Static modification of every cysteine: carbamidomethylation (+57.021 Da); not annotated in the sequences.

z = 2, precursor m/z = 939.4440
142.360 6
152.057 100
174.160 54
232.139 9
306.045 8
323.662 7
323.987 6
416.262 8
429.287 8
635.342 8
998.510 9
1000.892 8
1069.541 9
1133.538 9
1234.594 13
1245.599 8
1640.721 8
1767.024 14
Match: WGGELTTAGNM[Oxidation]QAEALGR
ID confidence: 0.60
Other candidates: none of these 0.40
Precursor neutral mass: 1876.873 Da
Peak identities: y(2) = 232.14; y(4) = 416.26; y(11)-CH4SO = 1069.54; y(11) = 1133.54; y(12) = 1234.59

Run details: Derived from Caenorhabditis elegans. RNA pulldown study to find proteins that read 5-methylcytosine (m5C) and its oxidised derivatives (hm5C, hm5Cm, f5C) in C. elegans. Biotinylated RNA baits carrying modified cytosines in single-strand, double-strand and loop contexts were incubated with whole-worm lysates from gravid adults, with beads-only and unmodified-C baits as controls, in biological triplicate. The sample: material: whole worm lysate, RNA bait pulldown; time: gravid adult; medium: NGM plates with E. coli HB101. The digesting enzyme was trypsin. The experiment used Q Exactive as its mass spectrometer. Where isotope peaks gave a fragment's charge, it was converted to its singly charged m/z.